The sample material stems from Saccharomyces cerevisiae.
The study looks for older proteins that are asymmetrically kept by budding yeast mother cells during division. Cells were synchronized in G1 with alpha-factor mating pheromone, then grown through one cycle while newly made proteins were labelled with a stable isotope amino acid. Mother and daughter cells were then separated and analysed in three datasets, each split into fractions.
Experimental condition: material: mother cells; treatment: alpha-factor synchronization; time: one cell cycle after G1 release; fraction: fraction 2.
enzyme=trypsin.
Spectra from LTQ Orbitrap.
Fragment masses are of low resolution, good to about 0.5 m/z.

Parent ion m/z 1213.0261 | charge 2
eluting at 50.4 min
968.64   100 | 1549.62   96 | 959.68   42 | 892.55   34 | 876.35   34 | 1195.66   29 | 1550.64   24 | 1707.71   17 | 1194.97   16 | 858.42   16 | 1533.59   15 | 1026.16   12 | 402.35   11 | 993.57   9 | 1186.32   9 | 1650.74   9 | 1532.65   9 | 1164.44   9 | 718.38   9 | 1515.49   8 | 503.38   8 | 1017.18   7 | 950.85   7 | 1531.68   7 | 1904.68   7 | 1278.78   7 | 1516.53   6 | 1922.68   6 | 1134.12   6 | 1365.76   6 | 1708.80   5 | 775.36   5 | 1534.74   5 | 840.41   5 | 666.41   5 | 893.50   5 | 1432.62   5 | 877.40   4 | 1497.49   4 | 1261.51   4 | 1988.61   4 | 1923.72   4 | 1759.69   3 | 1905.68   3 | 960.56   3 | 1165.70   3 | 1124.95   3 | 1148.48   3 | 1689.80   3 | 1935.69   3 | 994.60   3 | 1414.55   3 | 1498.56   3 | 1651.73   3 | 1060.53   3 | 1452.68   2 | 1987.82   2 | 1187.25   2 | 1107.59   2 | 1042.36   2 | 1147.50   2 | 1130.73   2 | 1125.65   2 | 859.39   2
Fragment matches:
402.35  y4
503.38  y5
666.41  y6
892.55  y8
993.57  y9
1107.59  y10
1164.44  y11
1278.78  y12
1365.76  y13
1452.68  y14
1549.62  y15
1650.74  y16
1707.71  y17
1935.69  y19
968.64  y19++
1026.16  y20++
1134.12  y22++
718.38  b7
876.35  b9
1060.53  b11
1432.62  b15
1533.59  b16
1759.69  b18
1922.68  b19
1531.68  y15-H2O
1532.65  y15-NH3
1689.80  y17-H2O
959.68  y19-H2O++
858.42  b9-H2O
1042.36  b11-H2O
1414.55  b15-H2O
1515.49  b16-H2O
1904.68  b19-H2O
859.39  b9-H2O iso1
877.40  b9 iso1
893.50  y8 iso1
994.60  y9 iso1
1534.74  b16 iso1
1550.64  y15 iso1
1651.73  y16 iso1
1708.80  y17 iso1
1923.72  b19 iso1
ID: ASSEDPMGTPSSNGNTPEYTPASK (firm, 99%)
Modifications: none | Formula: C99H153N27O42S | Error: -0.4 ppm | Cleavages seen: 16 of 23 | From protein: Protein MSO1 (MSO1, P53604) | Location: 109-132 | Measured neutral mass: 2424.038 Da